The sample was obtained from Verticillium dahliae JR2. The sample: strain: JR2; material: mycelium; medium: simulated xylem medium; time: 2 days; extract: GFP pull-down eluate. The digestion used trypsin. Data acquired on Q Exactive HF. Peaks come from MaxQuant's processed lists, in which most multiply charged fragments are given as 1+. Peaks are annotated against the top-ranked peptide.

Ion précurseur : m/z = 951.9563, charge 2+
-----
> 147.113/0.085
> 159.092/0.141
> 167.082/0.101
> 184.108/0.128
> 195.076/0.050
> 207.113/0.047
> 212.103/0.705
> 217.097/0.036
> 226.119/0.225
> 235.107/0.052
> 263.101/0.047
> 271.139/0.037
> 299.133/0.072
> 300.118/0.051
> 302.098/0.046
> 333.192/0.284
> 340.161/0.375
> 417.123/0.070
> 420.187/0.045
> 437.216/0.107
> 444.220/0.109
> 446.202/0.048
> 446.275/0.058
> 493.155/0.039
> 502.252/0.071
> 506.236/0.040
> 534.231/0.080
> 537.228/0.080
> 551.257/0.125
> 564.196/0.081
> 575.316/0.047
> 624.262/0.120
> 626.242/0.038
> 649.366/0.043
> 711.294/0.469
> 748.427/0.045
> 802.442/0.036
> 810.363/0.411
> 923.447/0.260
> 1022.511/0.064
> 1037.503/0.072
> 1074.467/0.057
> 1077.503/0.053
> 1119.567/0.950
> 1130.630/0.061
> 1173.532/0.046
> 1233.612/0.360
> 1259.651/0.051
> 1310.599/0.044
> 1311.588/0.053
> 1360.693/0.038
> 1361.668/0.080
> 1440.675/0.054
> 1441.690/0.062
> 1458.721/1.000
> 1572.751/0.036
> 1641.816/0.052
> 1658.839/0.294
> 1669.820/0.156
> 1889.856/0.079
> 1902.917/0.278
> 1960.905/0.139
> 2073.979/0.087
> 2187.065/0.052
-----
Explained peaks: 147.113 y1, 333.192 y2, 446.275 y3, 575.316 y4, 802.442 y6, 1130.630 y9, 1259.651 y10, 1360.693 y11, 1658.839 y14, 1641.816 y14-NH3, 626.242 b6-H2O, 1310.599 b12-H2O, 1311.588 b12-NH3, 1902.917 prec, 159.092 immonium W
Candidate: [+42.0106]-SDPNSTEAEKNIEIWK [high]
Share of listed intensity explained: 17%; Bonds covered: 9 of 15; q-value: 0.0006; Measured neutral mass: 1901.898 Da; Order not fixed by the main ion series: S1-D2, P3-S5, A8-K10, N11-I12